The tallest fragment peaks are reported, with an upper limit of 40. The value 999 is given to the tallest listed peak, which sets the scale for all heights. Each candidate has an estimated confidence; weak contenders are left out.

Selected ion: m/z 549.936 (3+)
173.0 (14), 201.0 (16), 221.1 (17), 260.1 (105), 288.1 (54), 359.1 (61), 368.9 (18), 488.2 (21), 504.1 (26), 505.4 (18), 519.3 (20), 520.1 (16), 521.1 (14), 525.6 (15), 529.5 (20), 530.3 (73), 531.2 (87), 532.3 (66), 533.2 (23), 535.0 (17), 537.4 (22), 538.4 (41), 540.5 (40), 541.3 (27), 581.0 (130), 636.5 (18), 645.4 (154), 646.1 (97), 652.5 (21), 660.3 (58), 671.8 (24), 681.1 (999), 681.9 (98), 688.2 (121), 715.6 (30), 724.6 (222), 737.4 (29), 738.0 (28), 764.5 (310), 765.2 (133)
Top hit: C(+71.04)LAETPLC(+57.02)GATERR
Conf.: tentative
Observed mass: 1646.786 Da
Marked peaks: [(681.1, "y12++"), (645.4, "y11++"), (581.0, "y10++"), (260.1, "a2"), (530.3, "y9++"), (359.1, "b3"), (288.1, "b2"), (671.8, "y12-H2O++"), (488.2, "b4")]

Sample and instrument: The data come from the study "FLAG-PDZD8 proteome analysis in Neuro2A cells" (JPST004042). Sample source (organism): Mus musculus. The study identifies proteins that bind PDZD8 in mouse Neuro2A cells. The FLAG-PDZD8 complex was immunopurified from cells stably expressing FLAG-PDZD8 or a control vector, separated by SDS-PAGE and analysed by shotgun proteomics; proteins found in the control were subtracted. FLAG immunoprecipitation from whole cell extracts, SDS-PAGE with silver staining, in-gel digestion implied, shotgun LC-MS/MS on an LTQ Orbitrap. Sample conditions: strain: Neuro2A; material: cells; extract: anti-FLAG immunoprecipitate, SDS-PAGE separated. Digestion was done with trypsin. Instrument | LTQ Orbitrap. Fragment masses are of low resolution, good to about 0.5 m/z.